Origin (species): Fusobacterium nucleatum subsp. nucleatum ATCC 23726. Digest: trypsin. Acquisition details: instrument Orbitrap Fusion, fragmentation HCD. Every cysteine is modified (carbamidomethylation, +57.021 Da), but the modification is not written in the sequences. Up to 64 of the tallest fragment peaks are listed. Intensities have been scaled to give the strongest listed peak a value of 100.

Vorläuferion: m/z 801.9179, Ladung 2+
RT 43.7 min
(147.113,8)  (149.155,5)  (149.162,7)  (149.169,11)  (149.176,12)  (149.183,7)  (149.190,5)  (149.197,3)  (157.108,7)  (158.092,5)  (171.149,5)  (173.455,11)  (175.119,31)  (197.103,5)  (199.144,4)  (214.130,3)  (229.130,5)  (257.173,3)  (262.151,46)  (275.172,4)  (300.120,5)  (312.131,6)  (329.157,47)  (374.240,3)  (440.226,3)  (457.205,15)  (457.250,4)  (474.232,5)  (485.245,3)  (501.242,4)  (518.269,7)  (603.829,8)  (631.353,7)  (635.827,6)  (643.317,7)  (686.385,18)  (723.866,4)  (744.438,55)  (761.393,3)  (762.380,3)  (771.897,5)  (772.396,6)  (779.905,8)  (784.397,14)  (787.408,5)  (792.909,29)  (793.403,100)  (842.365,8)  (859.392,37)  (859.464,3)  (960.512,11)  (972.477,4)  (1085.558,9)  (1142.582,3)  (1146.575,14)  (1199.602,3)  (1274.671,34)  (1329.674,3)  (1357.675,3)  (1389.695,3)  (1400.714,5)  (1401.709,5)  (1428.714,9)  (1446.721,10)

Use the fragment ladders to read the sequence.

In neutral form, the 2+ precursor at m/z 801.9179 has a mass of 1601.821 Da.

y ladder, read from the C-terminal end, beginning with water plus a proton (19.018):
y1 175.119: +156.101 = R
y? 518.269: +343.150 = a stretch of undetermined residues
y? 631.353: +113.084 = L/I
y? 744.438: +113.085 = L/I
y? 859.464: +115.026 = D
y? 960.512: +101.048 = T
y? 1146.575: +186.063 = a gap, perhaps W, or A + D, or E + G
y? 1274.671: +128.096 = K
y? 1389.695: +115.024 = D
y? 1446.721: +57.026 = G
What remains between the final y ion and the whole peptide (MH+)? 156.11 = R

b series, reading in from the N-terminus, initial value a proton (1.007):
b2 214.130: +213.123 = a gap, perhaps G + R, or N + V
b3 329.157: +115.027 = D
b4 457.250: +128.093 = K
b? 643.317: +186.067 = a gap, perhaps W, or A + D, or E + G
b? 859.392: +216.075 = a gap, perhaps D + T, or E + S
b? 972.477: +113.085 = L/I
b? 1085.558: +113.081 = L/I
b? 1142.582: +57.024 = G
b? 1199.602: +57.020 = G
b? 1357.675: +158.073 = a gap, perhaps A + S, or G + T
b? 1428.714: +71.039 = A
Beyond the last b ion, up to the whole peptide (MH+, less water): 156.10 = R

These singly charged ions give only part of the sequence: RGDK[186.067 Da]TDLLGG[158.073 Da]AR. Mass does not tell L from I, so L stands for either.

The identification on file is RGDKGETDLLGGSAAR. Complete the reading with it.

GE accounts for the 186.067 gap (calc. 186.064).
SA accounts for the 158.073 gap (calc. 158.069).
Peptide mass: 1601.812 Da (calculated).

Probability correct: 0.99
Ion assignments: y1-H2O = 157.11 | y1-NH3 = 158.09 | y1 = 175.12 | b2-NH3 = 197.10 | b2 = 214.13 | y2-NH3 = 229.13 | b3-NH3 = 312.13 | b3 = 329.16 | b4-NH3 = 440.23 | b4 = 457.25 | y6-NH3 = 501.24 | y6 = 518.27 | y7 = 631.35 | b6 = 643.32 | y15 2+ = 723.87 | y8 = 744.44 | precursor-H2O 2+ = 792.91 | precursor-NH3 2+ = 793.40 | b8-NH3 = 842.37 | b8 = 859.39 | y9 = 859.46 | y10 = 960.51 | b9 = 972.48 | b10 = 1085.56 | b11 = 1142.58 | y12 = 1146.58 | b12 = 1199.60 | y13 = 1274.67 | a14 = 1329.67 | b14 = 1357.68 | y14 = 1389.70 | a15 = 1400.71 | a15 13C = 1401.71 | b15 = 1428.71 | y15 = 1446.72